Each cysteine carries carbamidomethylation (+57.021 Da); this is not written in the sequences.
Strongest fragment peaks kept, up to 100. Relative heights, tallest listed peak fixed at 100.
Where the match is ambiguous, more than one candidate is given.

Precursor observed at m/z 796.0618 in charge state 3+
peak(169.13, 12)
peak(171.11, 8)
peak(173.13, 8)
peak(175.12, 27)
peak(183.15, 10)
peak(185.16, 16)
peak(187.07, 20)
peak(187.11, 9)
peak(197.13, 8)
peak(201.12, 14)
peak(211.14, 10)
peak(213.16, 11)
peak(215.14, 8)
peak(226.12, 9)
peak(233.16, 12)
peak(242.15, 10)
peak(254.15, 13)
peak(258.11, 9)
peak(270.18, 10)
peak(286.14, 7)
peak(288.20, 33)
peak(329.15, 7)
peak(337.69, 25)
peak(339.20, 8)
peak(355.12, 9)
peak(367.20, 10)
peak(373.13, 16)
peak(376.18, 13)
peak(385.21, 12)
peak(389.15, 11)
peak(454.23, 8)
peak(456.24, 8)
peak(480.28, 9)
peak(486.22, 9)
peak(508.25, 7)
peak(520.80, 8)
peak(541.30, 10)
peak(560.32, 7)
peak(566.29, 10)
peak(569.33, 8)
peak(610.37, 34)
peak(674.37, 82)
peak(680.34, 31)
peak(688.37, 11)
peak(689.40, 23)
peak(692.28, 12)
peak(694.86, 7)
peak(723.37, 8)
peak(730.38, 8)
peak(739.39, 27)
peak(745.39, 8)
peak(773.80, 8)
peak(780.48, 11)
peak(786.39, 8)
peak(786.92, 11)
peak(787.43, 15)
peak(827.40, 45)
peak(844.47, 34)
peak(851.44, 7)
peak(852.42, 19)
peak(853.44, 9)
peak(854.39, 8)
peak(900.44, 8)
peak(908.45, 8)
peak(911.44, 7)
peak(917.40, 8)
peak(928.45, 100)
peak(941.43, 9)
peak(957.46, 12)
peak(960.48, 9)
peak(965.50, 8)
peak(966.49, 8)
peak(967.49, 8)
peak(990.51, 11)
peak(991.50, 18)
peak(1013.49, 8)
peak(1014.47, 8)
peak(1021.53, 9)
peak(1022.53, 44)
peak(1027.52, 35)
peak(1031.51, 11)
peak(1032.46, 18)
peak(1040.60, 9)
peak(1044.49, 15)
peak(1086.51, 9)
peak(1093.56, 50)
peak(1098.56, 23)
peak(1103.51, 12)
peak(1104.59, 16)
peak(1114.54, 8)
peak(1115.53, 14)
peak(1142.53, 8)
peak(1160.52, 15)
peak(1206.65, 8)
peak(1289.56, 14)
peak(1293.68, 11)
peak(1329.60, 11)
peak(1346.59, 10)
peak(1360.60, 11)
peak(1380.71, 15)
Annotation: 175.12 y1 +R; 288.20 y2 +L; 674.37 y6; 337.69 y6²⁺; 844.47 y8 +GI; 1040.60 y10 +PV; 520.80 y10²⁺; 171.11 b2 +LG; 286.14 b3 +D; 917.40 b9; 1289.56 b13; 1346.59 b14 +G; 610.37 y6-CH4SO; 780.48 y8-CH4SO
Sequence: LGDDGSFPQLDGSGPVGIPM(+15.99)AALR (90%)
Modified residues: oxidation on M20 | Chemical formula: C103H164N28O35S | Theoretical neutral mass: 2385.1635 Da | Cleavages seen: 9 of 23 | Precursor neutral mass: 2385.164 Da | Stretches of unproven order: L1-G2, D4-Q9, L10-S13, P15-V16, G17-I18, P19-A22

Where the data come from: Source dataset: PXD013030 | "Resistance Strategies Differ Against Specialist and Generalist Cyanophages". Experimental condition: organism: Synechococcus; treatment: cyanophage infection. Protein digestion was performed with trypsin. Setup: Q Exactive, HCD.